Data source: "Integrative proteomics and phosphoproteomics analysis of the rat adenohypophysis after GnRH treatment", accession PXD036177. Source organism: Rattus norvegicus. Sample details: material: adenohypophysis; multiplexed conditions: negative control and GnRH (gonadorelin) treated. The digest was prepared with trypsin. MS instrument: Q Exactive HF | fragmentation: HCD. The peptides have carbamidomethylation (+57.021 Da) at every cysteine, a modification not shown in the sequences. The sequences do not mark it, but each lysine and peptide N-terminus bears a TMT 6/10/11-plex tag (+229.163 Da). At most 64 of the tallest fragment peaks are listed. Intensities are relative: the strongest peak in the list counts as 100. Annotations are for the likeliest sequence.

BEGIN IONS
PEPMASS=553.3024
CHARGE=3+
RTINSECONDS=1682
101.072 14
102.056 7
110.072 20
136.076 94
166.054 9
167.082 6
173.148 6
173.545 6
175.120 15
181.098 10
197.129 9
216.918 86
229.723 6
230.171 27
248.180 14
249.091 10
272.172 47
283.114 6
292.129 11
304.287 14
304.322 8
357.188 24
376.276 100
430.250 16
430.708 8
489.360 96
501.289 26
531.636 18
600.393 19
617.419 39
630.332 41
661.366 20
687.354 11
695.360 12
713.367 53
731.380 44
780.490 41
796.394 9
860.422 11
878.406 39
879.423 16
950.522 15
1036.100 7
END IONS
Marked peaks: y1 (376.276), y2 (489.360), y3 (617.419), y4 (780.490), b2 (430.250), b3 (501.289), b4 (630.332), b5 (731.380), b6 (878.406), y3-NH3 (600.393), b5-H2O (713.367), int. TM[Oxidation] (249.091), int. YQ (292.129), immonium Q (101.072), immonium E (102.056), immonium Y (136.076), tag ion (230.171)
Proposed peptide: AEAETM[Oxidation]YQIK
Match probability: 99%
Modifications: oxidation on M6; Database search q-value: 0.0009